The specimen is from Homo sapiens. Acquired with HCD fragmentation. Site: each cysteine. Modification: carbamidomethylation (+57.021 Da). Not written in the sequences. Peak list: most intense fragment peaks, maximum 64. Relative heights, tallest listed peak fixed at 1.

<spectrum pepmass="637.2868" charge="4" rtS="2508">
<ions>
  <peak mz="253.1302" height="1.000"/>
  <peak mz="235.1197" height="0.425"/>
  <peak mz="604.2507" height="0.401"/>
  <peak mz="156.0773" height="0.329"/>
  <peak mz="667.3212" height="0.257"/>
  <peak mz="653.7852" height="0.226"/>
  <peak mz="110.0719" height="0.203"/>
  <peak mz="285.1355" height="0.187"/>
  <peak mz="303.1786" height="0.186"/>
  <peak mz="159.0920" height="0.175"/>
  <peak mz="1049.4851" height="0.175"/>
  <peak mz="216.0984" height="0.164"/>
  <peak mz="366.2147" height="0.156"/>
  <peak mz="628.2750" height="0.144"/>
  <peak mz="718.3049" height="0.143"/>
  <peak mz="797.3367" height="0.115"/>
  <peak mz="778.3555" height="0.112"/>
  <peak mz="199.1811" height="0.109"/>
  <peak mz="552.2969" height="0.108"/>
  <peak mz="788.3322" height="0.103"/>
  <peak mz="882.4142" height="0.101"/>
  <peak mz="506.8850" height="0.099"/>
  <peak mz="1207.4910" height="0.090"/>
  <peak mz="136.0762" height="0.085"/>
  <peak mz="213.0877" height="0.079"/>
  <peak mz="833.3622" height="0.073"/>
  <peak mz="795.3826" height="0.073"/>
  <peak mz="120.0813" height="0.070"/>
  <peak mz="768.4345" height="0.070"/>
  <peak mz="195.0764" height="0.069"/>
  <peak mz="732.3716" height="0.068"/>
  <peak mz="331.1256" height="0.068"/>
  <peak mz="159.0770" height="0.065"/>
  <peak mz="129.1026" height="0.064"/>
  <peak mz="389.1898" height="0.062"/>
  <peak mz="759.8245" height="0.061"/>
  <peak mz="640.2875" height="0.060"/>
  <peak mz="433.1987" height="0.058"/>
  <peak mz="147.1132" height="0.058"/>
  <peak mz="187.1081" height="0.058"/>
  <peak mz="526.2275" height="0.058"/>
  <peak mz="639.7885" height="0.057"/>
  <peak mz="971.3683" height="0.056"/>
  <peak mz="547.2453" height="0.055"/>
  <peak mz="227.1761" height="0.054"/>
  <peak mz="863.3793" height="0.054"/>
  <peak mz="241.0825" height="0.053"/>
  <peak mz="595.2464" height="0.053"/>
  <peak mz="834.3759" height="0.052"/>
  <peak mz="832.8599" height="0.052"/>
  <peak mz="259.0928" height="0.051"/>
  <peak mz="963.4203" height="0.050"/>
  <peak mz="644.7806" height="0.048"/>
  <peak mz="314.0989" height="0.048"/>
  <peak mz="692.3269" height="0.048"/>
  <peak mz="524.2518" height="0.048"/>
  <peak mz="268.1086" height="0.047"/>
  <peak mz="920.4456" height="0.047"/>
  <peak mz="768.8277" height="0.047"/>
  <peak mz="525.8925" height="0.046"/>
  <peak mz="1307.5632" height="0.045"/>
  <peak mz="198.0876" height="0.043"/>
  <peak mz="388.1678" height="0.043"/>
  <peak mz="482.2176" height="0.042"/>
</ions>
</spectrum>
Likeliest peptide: FHKYEEEEDVETGASQDWLPH
Match probability: 99%
Modifications: none
Elemental formula: C113H156N28O40
Calculated mass: 2545.1034 Da
Species: Homo sapiens
Precursor neutral mass: 2545.118 Da
Order not shown by the fragments: F1-H2, K3-E6, E8-D9
Annotated peaks: 253.1302: y2 | 235.1197: y2-H2O | 604.2507: b9 2+ | 156.0773: y1 | 667.3212: y5 | 653.7852: b10 2+ | 110.0719: Imm-H | 285.1355: b2 | 159.0920: Imm-W | 216.0984: int(SQ) | 366.2147: y3 | 718.3049: b11 2+ | 797.3367: b13 2+ | 778.3555: y6-NH3 | 552.2969: y4 | 788.3322: b13-H2O 2+ | 882.4142: y7 | 1207.4910: b9 | 136.0762: Imm-Y | 833.3622: b14 2+ iso1 | 795.3826: y6 | 120.0813: Imm-F | 331.1256: int(SQD) | 159.0770: int(TG) | 389.1898: y6-H2O 2+ | 759.8245: b12-H2O 2+ | 433.1987: y7-NH3 2+ | 241.0825: int(EE-H2O) | 595.2464: b9-H2O 2+ | 834.3759: b6 | 832.8599: b14 2+ | 259.0928: int(EE) | 963.4203: b7 | 644.7806: b10-H2O 2+ | 768.8277: b12 2+ | 198.0876: int(SQ-H2O) | 482.2176: b7 2+